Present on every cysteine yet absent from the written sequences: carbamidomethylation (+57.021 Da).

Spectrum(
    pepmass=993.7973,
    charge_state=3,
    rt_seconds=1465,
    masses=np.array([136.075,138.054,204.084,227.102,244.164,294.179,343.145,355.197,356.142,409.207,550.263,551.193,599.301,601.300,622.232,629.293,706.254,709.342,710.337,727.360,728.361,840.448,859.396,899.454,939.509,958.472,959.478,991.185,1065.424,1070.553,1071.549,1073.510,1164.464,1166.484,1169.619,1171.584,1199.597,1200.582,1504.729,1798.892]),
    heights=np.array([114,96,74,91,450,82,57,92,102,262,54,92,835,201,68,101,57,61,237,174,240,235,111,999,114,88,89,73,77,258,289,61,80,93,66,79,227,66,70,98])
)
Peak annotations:
y2	244.164
y5	599.301
y6	727.360
y7	840.448
y8	939.509
y9	1070.553
y10	1169.619
y13	1504.729
y16^2+	899.454
b4	551.193
b5	622.232
y3-H2O	355.197
y6-H2O	709.342
y6-NH3	710.337
b6-NH3	706.254
int(PE)	227.102
int(VPP)	294.179
int(PEE)	356.142
int(PPVD)	409.207
int(PPVDGY)	629.293
Y immonium	136.075
y9 13C	1071.549
Leading candidate: CFNEATCISVPPVDGYVMVLQPEEPK 90%
Monoisotopic mass: 2978.3864 Da; Intensity explained: 72%; Backbone bonds with an ion: 11 of 25; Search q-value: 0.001; Observed mass: 2978.370 Da

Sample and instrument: The digesting enzyme was trypsin. For these measurements the instrument was Q Exactive and fragmentation was done by HCD.